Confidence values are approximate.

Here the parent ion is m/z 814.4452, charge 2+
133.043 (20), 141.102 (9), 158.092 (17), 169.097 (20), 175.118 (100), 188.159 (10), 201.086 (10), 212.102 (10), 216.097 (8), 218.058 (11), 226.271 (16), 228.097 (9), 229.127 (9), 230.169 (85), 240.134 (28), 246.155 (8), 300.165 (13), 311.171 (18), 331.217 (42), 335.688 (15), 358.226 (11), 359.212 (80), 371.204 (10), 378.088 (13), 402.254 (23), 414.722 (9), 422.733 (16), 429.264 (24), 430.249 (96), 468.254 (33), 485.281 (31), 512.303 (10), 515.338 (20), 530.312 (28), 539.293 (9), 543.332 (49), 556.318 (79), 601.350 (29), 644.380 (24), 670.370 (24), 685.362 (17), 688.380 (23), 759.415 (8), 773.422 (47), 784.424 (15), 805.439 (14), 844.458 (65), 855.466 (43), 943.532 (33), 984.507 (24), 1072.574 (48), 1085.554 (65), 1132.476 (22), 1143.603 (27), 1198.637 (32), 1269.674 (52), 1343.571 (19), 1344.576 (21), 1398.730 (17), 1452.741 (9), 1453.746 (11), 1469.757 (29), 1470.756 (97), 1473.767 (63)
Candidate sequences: {"[TMT6plex]-EAITEAVEAPAAAR": "firm, 99%"}
Modified residues: a TMT 6/10/11-plex tag on the N-terminus
Theoretical neutral mass: 1626.8780 Da
Precursor error: -1.3 ppm
Matched intensity: 69%
Cleavages seen: 11 of 13
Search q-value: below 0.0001
Source protein: Zinc finger CCCH-type with G patch domain-containing protein (ZGPAT, Q8N5A5)
Neutral mass: 1626.876 Da
Stretches of unproven order: P10-A12
What each peak is: {"internal AP-CO": 141.102, "y1-NH3": 158.092, "internal AP": 169.097, "y1": 175.118, "internal EA": 201.086, "y2-NH3": 229.127, "cleaved tag": 230.169, "internal APA": 240.134, "y2": 246.155, "y3-NH3": 300.165, "internal APAA": 311.171, "a1": 331.217, "b1": 359.212, "y4-NH3": 371.204, "a2": 402.254, "b2": 430.249, "y5-NH3": 468.254, "y5": 485.281, "a3": 515.338, "y6-NH3": 539.293, "b3": 543.332, "y6": 556.318, "b4": 644.380, "y7": 685.362, "b5": 773.422, "y8": 784.424, "precursor-H2O++": 805.439, "b6": 844.458, "y9": 855.466, "b7": 943.532, "y10": 984.507, "b8": 1072.574, "y11": 1085.554, "b9": 1143.603, "y12": 1198.637, "y13": 1269.674}

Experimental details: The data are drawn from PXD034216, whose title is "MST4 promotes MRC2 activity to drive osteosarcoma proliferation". The sample was obtained from Homo sapiens. Experimental condition: strain: SaOS-2; material: osteosarcoma cells; tmt mix: MST4 overexpression and empty vector control, three replicates each. Proteins were proteolysed with trypsin. The peptide ions were fragmented by HCD; the mass spectrometer was Orbitrap Fusion.